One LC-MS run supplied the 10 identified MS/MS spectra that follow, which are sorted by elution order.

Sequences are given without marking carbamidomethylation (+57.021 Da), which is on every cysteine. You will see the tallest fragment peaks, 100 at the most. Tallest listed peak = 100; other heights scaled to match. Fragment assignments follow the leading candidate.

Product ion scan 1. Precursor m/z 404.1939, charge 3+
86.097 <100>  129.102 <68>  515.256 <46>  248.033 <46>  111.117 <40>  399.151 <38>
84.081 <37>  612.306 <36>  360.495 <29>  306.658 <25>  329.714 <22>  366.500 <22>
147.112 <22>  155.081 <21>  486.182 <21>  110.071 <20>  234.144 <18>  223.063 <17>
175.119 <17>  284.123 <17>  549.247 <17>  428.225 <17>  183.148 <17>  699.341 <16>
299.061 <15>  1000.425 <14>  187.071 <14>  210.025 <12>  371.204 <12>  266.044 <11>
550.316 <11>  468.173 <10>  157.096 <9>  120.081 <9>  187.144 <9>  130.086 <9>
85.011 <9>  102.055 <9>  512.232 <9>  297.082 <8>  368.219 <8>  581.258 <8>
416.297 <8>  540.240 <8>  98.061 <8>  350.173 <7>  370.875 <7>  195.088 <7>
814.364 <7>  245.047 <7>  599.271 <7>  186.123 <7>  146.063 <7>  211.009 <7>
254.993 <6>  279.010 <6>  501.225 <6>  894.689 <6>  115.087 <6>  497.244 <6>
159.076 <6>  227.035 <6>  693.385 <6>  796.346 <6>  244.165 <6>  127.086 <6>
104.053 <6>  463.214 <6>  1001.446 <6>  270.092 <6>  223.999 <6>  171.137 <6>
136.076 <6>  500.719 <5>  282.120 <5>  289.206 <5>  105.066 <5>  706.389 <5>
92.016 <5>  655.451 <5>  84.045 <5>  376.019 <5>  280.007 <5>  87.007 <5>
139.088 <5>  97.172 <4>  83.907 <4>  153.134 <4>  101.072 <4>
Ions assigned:
m/z 147.112: y1
m/z 234.144: y2
m/z 371.204: y3
m/z 428.225: y4
m/z 515.256: y5
m/z 612.306: y6
m/z 306.658: y6²⁺
m/z 699.341: y7
m/z 350.173: y7²⁺
m/z 814.364: y8
m/z 1000.425: y10
m/z 500.719: y10²⁺
m/z 549.247: y11²⁺
m/z 366.500: y11³⁺
m/z 512.232: b5
m/z 599.271: b6
m/z 129.102: y1-H2O
m/z 130.086: y1-NH3
m/z 497.244: y5-H2O
m/z 796.346: y8-H2O
m/z 540.240: y11-H2O²⁺
m/z 581.258: b6-H2O
m/z 183.148: a2
m/z 282.120: internal-SGH
m/z 284.123: internal-PGE
m/z 399.151: internal-PGED
m/z 486.182: internal-PGEDS
m/z 84.045: Imm-E-H2O
m/z 84.081: Imm-K-NH3
m/z 86.097: Imm-L/I
m/z 102.055: Imm-E
m/z 110.071: Imm-H
m/z 501.225: y10²⁺ 13C
ID: LPGEDSPSGHSK
Conf.: 0.99

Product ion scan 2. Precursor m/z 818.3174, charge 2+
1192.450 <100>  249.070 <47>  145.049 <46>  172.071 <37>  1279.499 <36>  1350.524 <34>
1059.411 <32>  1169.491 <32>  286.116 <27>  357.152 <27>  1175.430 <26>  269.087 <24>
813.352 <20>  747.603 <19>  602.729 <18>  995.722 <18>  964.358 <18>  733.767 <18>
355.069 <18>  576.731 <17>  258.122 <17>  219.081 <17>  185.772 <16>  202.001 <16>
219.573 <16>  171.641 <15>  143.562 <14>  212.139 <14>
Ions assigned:
m/z 249.070: y2
m/z 1192.450: y10
m/z 1279.499: y11
m/z 1350.524: y12
m/z 172.071: b2
m/z 286.116: b3
m/z 357.152: b4
m/z 1169.491: b11
m/z 1175.430: y10-NH3
m/z 269.087: b3-NH3
m/z 576.731: b11-NH3²⁺
m/z 258.122: a3
m/z 219.081: internal-SM
ID: NGNASPDRNNESMDD
Conf.: 0.90

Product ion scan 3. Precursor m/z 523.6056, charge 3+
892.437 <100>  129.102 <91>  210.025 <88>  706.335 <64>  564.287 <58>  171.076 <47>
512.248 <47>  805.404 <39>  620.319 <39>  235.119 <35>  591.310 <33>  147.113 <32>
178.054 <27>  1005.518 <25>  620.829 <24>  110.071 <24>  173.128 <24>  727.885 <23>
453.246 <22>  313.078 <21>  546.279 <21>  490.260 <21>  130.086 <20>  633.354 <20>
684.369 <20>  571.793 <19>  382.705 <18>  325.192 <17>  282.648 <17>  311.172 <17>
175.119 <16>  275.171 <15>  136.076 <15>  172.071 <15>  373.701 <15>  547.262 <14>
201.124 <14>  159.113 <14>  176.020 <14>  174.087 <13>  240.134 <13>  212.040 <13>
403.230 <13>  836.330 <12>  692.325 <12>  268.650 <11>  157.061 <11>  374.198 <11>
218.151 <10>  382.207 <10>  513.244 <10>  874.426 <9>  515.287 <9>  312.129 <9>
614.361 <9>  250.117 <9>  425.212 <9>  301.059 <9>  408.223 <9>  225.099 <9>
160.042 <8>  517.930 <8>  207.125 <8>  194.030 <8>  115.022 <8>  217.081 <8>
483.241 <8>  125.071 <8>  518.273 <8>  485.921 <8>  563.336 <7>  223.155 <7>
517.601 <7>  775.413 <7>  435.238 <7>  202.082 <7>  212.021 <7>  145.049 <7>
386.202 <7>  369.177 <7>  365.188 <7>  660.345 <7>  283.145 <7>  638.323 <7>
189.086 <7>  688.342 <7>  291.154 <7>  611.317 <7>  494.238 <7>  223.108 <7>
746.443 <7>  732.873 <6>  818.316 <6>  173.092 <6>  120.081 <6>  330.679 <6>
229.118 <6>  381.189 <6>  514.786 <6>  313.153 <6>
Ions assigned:
m/z 147.113: y1
m/z 218.151: y2
m/z 275.171: y3
m/z 403.230: y4
m/z 490.260: y5
m/z 591.310: y6
m/z 706.335: y7
m/z 805.404: y8
m/z 892.437: y9
m/z 1005.518: y10
m/z 571.793: y11²⁺
m/z 620.319: y12²⁺
m/z 684.369: y13²⁺
m/z 727.885: y14²⁺
m/z 202.082: b2
m/z 564.287: b5
m/z 282.648: b5²⁺
m/z 382.705: b7²⁺
m/z 129.102: y1-H2O
m/z 130.086: y1-NH3
m/z 201.124: y2-NH3
m/z 386.202: y4-NH3
m/z 874.426: y9-H2O
m/z 611.317: y12-H2O²⁺
m/z 313.153: b3-NH3
m/z 546.279: b5-H2O
m/z 547.262: b5-NH3
m/z 660.345: b6-NH3
m/z 330.679: b6-NH3²⁺
m/z 373.701: b7-H2O²⁺
m/z 174.087: a2
m/z 517.601: precursor-H2O³⁺
m/z 517.930: precursor-NH3³⁺
m/z 171.076: internal-TS-H2O
m/z 189.086: internal-TS
m/z 207.125: internal-PH-CO
m/z 217.081: internal-DT
m/z 235.119: internal-PH
m/z 435.238: internal-PHIS
m/z 110.071: Imm-H
ID: NSKPHISVDTSQGAK
Conf.: 0.99

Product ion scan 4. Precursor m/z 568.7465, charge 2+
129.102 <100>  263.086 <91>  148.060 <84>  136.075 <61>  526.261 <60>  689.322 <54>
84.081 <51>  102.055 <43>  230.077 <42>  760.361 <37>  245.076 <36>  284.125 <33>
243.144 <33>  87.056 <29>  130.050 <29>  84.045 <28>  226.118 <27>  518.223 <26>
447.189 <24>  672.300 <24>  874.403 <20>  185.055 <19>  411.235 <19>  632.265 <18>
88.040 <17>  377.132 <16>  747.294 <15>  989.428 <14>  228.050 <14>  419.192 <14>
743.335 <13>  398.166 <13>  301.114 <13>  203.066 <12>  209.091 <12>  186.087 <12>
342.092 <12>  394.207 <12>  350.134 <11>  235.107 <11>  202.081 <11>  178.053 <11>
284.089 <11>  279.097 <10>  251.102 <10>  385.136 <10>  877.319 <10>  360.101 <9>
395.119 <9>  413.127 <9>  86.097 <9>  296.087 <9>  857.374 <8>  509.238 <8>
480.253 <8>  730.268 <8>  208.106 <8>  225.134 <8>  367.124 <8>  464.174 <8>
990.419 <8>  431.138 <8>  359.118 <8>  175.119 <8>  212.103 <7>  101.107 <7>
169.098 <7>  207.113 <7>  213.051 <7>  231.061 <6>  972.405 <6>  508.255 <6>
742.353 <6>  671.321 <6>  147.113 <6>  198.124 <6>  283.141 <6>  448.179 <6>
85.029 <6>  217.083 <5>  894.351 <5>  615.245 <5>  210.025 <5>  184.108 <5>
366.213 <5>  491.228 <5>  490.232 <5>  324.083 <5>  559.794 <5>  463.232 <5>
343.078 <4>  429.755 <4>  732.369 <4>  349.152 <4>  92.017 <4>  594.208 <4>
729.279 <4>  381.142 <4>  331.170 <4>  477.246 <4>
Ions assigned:
m/z 148.060: y1
m/z 263.086: y2
m/z 377.132: y3
m/z 894.351: y8
m/z 243.144: b2
m/z 411.235: b4
m/z 526.261: b5
m/z 689.322: b6
m/z 760.361: b7
m/z 874.403: b8
m/z 989.428: b9
m/z 130.050: y1-H2O
m/z 245.076: y2-H2O
m/z 359.118: y3-H2O
m/z 360.101: y3-NH3
m/z 431.138: y4-NH3
m/z 594.208: y5-NH3
m/z 877.319: y8-NH3
m/z 225.134: b2-H2O
m/z 226.118: b2-NH3
m/z 394.207: b4-NH3
m/z 508.255: b5-H2O
m/z 509.238: b5-NH3
m/z 672.300: b6-NH3
m/z 742.353: b7-H2O
m/z 743.335: b7-NH3
m/z 857.374: b8-NH3
m/z 972.405: b9-NH3
m/z 101.107: a1
m/z 732.369: a7
m/z 169.098: internal-PA
m/z 184.108: internal-NP-CO
m/z 186.087: internal-AN
m/z 202.081: internal-ND-CO
m/z 207.113: internal-YA-CO
m/z 212.103: internal-NP
m/z 230.077: internal-ND
m/z 235.107: internal-YA
m/z 251.102: internal-DY-CO
m/z 279.097: internal-DY
m/z 283.141: internal-NPA
m/z 284.125: internal-PAD
m/z 301.114: internal-AND
m/z 349.152: internal-YAN
m/z 350.134: internal-ADY
m/z 398.166: internal-NPAD
m/z 447.189: internal-PADY
m/z 464.174: internal-DYAN
m/z 518.223: internal-PADYA
m/z 632.265: internal-PADYAN
m/z 84.045: Imm-E-H2O
m/z 84.081: Imm-K-NH3
m/z 87.056: Imm-N
m/z 88.040: Imm-D
m/z 102.055: Imm-E
m/z 136.075: Imm-Y
ID: KNPADYANDE
Conf.: 0.99

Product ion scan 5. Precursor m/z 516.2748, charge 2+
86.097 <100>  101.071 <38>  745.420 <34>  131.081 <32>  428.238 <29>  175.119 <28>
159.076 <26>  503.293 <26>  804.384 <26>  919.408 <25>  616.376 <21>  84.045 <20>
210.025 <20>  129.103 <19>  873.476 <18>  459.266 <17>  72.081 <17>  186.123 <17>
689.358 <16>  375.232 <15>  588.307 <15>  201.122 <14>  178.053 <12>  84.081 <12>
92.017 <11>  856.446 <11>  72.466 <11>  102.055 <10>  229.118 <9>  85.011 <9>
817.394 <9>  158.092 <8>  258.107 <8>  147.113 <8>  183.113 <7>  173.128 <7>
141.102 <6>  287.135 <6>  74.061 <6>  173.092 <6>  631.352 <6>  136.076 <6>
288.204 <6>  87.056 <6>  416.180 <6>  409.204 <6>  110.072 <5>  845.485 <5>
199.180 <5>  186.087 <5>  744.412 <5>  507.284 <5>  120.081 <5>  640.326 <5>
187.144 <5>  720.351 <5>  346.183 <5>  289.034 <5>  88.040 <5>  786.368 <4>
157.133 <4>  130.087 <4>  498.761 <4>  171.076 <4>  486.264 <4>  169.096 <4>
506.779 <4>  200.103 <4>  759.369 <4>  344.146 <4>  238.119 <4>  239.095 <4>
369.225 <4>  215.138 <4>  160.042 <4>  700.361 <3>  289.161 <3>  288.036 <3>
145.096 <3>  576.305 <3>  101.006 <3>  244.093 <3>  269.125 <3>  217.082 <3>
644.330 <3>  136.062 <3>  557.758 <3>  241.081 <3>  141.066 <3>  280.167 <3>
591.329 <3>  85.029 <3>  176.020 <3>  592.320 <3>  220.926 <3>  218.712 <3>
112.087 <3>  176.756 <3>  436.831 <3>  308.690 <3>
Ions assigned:
m/z 175.119: y1
m/z 288.204: y2
m/z 375.232: y3
m/z 503.293: y4
m/z 616.376: y5
m/z 308.690: y5²⁺
m/z 745.420: y6
m/z 873.476: y7
m/z 159.076: b2
m/z 287.135: b3
m/z 416.180: b4
m/z 158.092: y1-NH3
m/z 486.264: y4-NH3
m/z 856.446: y7-NH3
m/z 428.238: y7-H2O²⁺
m/z 141.066: b2-H2O
m/z 269.125: b3-H2O
m/z 131.081: a2
m/z 84.045: Imm-E-H2O
m/z 86.097: Imm-L/I
m/z 101.071: Imm-Q
m/z 102.055: Imm-E
m/z 112.087: Imm-R-NH3
ID: SAQELQSIR
Conf.: 0.90
Likely interfering peptide: LDDTELNGR (2+), giving b2 229.118, b3 344.146, y3 346.183, y4 459.266, y5 588.307, y6 689.358, y7 804.384, y8 919.408

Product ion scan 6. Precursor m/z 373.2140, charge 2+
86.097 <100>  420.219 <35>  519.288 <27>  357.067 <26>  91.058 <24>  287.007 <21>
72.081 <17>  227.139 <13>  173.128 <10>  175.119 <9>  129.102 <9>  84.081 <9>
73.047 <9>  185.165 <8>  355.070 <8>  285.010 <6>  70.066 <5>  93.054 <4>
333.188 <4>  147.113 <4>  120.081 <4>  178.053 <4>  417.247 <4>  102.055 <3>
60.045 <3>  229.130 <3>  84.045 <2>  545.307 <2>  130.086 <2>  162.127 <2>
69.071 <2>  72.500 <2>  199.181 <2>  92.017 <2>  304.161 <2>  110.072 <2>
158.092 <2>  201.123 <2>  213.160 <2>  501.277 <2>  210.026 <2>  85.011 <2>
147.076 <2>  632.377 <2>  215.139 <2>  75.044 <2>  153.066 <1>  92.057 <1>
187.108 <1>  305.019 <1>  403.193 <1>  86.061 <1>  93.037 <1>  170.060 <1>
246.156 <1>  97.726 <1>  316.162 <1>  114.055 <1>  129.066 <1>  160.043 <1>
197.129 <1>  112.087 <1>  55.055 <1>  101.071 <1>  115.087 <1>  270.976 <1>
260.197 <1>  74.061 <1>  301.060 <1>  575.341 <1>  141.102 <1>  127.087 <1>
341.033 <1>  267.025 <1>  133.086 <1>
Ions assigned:
m/z 175.119: y1
m/z 246.156: y2
m/z 333.188: y3
m/z 420.219: y4
m/z 519.288: y5
m/z 632.377: y6
m/z 114.055: b1
m/z 227.139: b2
m/z 158.092: y1-NH3
m/z 229.130: y2-NH3
m/z 316.162: y3-NH3
m/z 403.193: y4-NH3
m/z 501.277: y5-H2O
m/z 86.061: a1
m/z 185.165: internal-IV-CO
m/z 187.108: internal-VS
m/z 213.160: internal-IV
m/z 60.045: Imm-S
m/z 72.081: Imm-V
m/z 86.097: Imm-L/I
m/z 112.087: Imm-R-NH3
ID: [Acetyl]-AIVSSAR
Conf.: 0.99

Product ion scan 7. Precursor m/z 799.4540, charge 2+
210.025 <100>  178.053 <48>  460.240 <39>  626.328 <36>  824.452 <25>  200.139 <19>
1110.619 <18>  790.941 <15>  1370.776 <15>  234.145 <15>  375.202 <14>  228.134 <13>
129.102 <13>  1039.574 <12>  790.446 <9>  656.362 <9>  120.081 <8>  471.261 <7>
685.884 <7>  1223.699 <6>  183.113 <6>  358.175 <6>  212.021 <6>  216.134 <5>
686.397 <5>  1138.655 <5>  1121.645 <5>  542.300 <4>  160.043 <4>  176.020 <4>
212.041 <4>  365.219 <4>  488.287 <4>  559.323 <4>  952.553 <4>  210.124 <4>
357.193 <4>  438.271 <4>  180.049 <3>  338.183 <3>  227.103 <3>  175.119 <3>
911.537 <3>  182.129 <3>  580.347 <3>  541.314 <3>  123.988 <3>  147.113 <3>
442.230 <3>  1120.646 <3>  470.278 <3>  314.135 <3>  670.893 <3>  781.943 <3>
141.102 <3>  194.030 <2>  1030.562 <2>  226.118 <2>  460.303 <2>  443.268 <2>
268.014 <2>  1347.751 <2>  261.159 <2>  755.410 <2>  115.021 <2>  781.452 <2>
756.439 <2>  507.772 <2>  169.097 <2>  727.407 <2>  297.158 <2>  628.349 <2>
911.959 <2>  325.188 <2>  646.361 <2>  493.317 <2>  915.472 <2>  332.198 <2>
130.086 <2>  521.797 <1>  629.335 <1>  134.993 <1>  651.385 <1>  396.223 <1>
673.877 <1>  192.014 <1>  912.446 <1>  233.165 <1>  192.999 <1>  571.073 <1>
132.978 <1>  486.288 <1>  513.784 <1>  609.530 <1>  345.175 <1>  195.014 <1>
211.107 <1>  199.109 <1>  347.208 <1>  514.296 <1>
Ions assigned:
m/z 147.113: y1
m/z 234.145: y2
m/z 460.240: y4
m/z 656.362: y6
m/z 727.407: y7
m/z 824.452: y8
m/z 952.553: y9
m/z 1110.619: y11
m/z 1223.699: y12
m/z 1370.776: y13
m/z 685.884: y13²⁺
m/z 228.134: b2
m/z 375.202: b3
m/z 488.287: b4
m/z 559.323: b5
m/z 646.361: b6
m/z 1138.655: b11
m/z 129.102: y1-H2O
m/z 130.086: y1-NH3
m/z 216.134: y2-H2O
m/z 345.175: y3-H2O
m/z 442.230: y4-H2O
m/z 210.124: b2-H2O
m/z 211.107: b2-NH3
m/z 357.193: b3-H2O
m/z 358.175: b3-NH3
m/z 470.278: b4-H2O
m/z 471.261: b4-NH3
m/z 541.314: b5-H2O
m/z 542.300: b5-NH3
m/z 628.349: b6-H2O
m/z 629.335: b6-NH3
m/z 756.439: b7-H2O
m/z 1120.646: b11-H2O
m/z 1121.645: b11-NH3
m/z 673.877: b13-H2O²⁺
m/z 200.139: a2
m/z 347.208: a3
m/z 790.446: precursor-H2O²⁺
m/z 790.941: precursor-NH3²⁺
m/z 141.102: internal-PA-CO
m/z 169.097: internal-PA
m/z 199.109: internal-PE-CO
m/z 227.103: internal-PE
m/z 233.165: internal-FL-CO
m/z 261.159: internal-FL
m/z 314.135: internal-PES
m/z 332.198: internal-FLA
m/z 365.219: internal-PAPV
m/z 120.081: Imm-F
ID: QVFLASKPAPVPESK
Conf.: 0.99

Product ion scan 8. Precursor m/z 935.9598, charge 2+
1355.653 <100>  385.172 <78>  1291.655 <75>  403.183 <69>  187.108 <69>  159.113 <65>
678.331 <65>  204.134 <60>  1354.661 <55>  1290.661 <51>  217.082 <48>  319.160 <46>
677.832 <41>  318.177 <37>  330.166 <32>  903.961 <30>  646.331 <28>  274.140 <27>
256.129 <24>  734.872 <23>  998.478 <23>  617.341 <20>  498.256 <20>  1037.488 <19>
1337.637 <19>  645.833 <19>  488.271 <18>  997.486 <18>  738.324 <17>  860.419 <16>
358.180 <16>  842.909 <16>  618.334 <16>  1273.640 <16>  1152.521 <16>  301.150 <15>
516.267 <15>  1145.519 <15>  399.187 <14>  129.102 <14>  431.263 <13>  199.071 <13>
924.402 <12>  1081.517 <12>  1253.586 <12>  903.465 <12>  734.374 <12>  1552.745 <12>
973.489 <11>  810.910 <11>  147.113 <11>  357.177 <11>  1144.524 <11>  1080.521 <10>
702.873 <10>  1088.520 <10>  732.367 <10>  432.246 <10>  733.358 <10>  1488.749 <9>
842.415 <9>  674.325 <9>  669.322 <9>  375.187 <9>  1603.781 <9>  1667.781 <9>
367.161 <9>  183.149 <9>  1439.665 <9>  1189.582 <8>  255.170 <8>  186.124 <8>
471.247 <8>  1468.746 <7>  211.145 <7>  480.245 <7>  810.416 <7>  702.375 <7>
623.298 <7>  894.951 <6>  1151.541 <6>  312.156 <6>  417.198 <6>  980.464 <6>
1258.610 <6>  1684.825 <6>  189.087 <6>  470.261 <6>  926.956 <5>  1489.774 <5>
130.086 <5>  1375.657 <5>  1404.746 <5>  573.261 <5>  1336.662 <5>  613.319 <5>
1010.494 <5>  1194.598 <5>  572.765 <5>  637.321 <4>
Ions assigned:
m/z 147.113: y1
m/z 204.134: y2
m/z 318.177: y3
m/z 431.263: y4
m/z 617.341: y5
m/z 732.367: y6
m/z 860.419: y7
m/z 997.486: y8
m/z 1144.524: y9
m/z 572.765: y9²⁺
m/z 1354.661: y11
m/z 677.832: y11²⁺
m/z 734.374: y12²⁺
m/z 842.415: y14²⁺
m/z 187.108: b2
m/z 274.140: b3
m/z 403.183: b4
m/z 516.267: b5
m/z 613.319: b6
m/z 1010.494: b9
m/z 1253.586: b11
m/z 1439.665: b12
m/z 1552.745: b13
m/z 129.102: y1-H2O
m/z 130.086: y1-NH3
m/z 186.124: y2-H2O
m/z 301.150: y3-NH3
m/z 980.464: y8-NH3
m/z 1080.521: y9-CH4SO
m/z 1290.661: y11-CH4SO
m/z 1337.637: y11-NH3
m/z 645.833: y11-CH4SO²⁺
m/z 669.322: y11-NH3²⁺
m/z 702.375: y12-CH4SO²⁺
m/z 810.416: y14-CH4SO²⁺
m/z 256.129: b3-H2O
m/z 385.172: b4-H2O
m/z 498.256: b5-H2O
m/z 1189.582: b11-CH4SO
m/z 1375.657: b12-CH4SO
m/z 1488.749: b13-CH4SO
m/z 159.113: a2
m/z 375.187: a4
m/z 488.271: a5
m/z 903.465: precursor-CH4SO²⁺
m/z 926.956: precursor-NH3²⁺
m/z 183.149: internal-LP-CO
m/z 189.087: internal-SE-CO
m/z 199.071: internal-SE-H2O
m/z 211.145: internal-LP
m/z 217.082: internal-SE
m/z 312.156: internal-SEL-H2O
m/z 330.166: internal-SEL
m/z 358.180: internal-PIM[Oxidation]
m/z 623.298: internal-PIM[Oxidation]HQ
m/z 738.324: internal-PIM[Oxidation]HQD
m/z 573.261: y9²⁺ 13C
m/z 646.331: y11-CH4SO²⁺ 13C
m/z 678.331: y11²⁺ 13C
m/z 702.873: y12-CH4SO²⁺ 13C
m/z 734.872: y12²⁺ 13C
m/z 810.910: y14-CH4SO²⁺ 13C
m/z 842.909: y14²⁺ 13C
m/z 903.961: precursor-CH4SO²⁺ 13C
m/z 1081.517: y9-CH4SO 13C
m/z 1145.519: y9 13C
m/z 1291.655: y11-CH4SO 13C
m/z 1355.653: y11 13C
ID: SVSELPIM[Oxidation]HQDWLNGK as its M+1 isotope
Conf.: 0.90

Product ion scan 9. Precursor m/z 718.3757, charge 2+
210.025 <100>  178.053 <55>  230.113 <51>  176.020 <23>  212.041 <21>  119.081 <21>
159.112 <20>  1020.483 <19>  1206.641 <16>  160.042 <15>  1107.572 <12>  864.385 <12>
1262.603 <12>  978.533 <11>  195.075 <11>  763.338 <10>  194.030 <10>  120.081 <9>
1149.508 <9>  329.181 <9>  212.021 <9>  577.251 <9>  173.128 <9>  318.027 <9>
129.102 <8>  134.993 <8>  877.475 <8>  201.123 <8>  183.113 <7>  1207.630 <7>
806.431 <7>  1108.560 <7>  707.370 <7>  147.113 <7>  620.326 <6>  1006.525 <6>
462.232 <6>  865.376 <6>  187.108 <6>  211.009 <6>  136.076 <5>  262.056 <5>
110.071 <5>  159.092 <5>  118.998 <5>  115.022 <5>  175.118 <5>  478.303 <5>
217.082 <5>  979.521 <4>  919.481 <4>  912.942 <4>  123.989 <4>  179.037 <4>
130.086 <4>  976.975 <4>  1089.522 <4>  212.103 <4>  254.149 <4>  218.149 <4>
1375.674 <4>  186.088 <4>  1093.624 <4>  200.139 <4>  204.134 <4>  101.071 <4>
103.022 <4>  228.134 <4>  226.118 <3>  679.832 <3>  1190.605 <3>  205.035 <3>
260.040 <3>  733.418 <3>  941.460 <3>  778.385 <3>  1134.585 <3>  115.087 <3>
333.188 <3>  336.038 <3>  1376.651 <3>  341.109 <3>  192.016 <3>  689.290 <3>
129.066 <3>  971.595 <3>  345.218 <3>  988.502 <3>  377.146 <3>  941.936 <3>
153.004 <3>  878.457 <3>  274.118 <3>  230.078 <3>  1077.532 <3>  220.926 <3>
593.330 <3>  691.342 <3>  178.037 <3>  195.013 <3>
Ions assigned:
m/z 147.113: y1
m/z 218.149: y2
m/z 478.303: y4
m/z 593.330: y5
m/z 707.370: y6
m/z 806.431: y7
m/z 877.475: y8
m/z 978.533: y9
m/z 1107.572: y10
m/z 1206.641: y11
m/z 230.113: b2
m/z 329.181: b3
m/z 129.102: y1-H2O
m/z 130.086: y1-NH3
m/z 200.139: y2-H2O
m/z 201.123: y2-NH3
m/z 212.103: b2-H2O
m/z 377.146: internal-NDF
m/z 101.071: Imm-Q
m/z 120.081: Imm-F
ID: TQVETAVNDFLAK
Conf.: 0.99
Likely interfering peptide: ISAGPQSHILEGVTWDEASR (3+), giving y1 175.118, y3 333.188, y4 462.232, y6 763.338, b8 778.385, y7 864.385, y11 1262.603

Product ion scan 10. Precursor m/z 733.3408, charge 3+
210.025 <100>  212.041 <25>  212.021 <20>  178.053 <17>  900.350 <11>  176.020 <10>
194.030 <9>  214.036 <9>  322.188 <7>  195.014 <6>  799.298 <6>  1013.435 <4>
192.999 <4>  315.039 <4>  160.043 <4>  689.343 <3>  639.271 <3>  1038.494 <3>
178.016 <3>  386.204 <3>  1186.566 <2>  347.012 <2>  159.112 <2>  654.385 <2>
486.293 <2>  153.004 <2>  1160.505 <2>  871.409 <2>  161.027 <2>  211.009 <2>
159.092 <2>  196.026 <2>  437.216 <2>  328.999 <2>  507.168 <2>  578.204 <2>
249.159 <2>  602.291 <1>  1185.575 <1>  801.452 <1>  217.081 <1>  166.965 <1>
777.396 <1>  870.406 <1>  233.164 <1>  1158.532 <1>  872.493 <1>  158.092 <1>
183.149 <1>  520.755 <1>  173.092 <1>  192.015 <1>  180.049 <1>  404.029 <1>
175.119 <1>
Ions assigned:
m/z 175.119: y1
m/z 322.188: y2
m/z 437.216: y3
m/z 639.271: y5
m/z 799.298: y6
m/z 900.350: y7
m/z 1013.435: y8
m/z 1160.505: y9
m/z 602.291: b5
m/z 870.406: b8
m/z 1038.494: b10
m/z 1185.575: b11
m/z 158.092: y1-NH3
m/z 249.159: a2
ID: YITHSPNGPAFLTCSDDFR
Conf.: 0.90

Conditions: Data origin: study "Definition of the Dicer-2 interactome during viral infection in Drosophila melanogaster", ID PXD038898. organism=Drosophila melanogaster. The study maps in vivo protein partners of Dicer-2 in adult fruit flies by anti-GFP immunoprecipitation and mass spectrometry. Dicer-2 null flies complemented with wild-type, helicase-mutant or RNase III-mutant GFP::Dicer-2 were compared with control lines (wild-type and GFP-expressing) after mock (TRIS) or Drosophila C virus injection, in triplicate. Sample conditions: material: whole adult flies; extract: anti-GFP immunoprecipitate. The digestion used trypsin. Instrument of acquisition: Q Exactive.